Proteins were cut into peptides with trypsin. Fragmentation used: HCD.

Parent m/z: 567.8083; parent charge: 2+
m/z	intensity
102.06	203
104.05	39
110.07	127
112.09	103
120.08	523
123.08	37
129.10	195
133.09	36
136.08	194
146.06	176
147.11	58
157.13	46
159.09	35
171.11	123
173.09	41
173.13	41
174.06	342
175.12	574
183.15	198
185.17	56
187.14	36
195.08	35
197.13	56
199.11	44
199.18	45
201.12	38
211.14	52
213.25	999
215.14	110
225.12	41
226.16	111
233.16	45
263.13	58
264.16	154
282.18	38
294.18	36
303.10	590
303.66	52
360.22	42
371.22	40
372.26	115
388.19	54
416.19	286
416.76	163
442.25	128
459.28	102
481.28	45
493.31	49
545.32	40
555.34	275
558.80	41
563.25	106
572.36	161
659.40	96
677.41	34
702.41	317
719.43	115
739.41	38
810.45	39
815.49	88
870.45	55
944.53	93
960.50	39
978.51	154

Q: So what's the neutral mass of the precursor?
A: 1133.602 Da. Working: subtract the proton mass 1.00728 from the m/z, then multiply by 2.

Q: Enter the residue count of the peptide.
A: Length: 9 residues.

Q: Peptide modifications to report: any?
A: Yes, it has acetylation on the N-terminus.

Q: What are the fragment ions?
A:
| m/z | ion |
|---|---|
| 175.12 | y1 +R |
| 459.28 | y4 +AGR |
| 572.36 | y5 +L |
| 719.43 | y6 +F |
| 360.22 | y6²⁺ |
| 416.76 | y7²⁺ +L |
| 481.28 | y8²⁺ +E |
| 174.06 | b1 +(ac)-M |
| 303.10 | b2 +E |
| 416.19 | b3 +L |
| 563.25 | b4 +F |
| 960.50 | b8 |
| 371.22 | y3-NH3 |
| 442.25 | y4-NH3 |
| 555.34 | y5-NH3 |
| 702.41 | y6-NH3 |
| 815.49 | y7-NH3 |
| 944.53 | y8-NH3 |
| 146.06 | a1 |
| 388.19 | a3 |
| 558.80 | p-H2O²⁺ |
| 102.06 | E immonium |
| 104.05 | M immonium |
| 112.09 | R-NH3 immonium |
| 120.08 | F immonium |

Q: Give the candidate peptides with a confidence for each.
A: (ac)-MELFLAGRR (confidence 0.99)

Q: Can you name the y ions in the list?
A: y1, y4, y5, y6, y7 and y8.

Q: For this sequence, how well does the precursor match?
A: Expected m/z 567.8081; deviation +0.4 ppm.

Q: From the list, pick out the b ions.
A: b1, b2, b3, b4 and b8.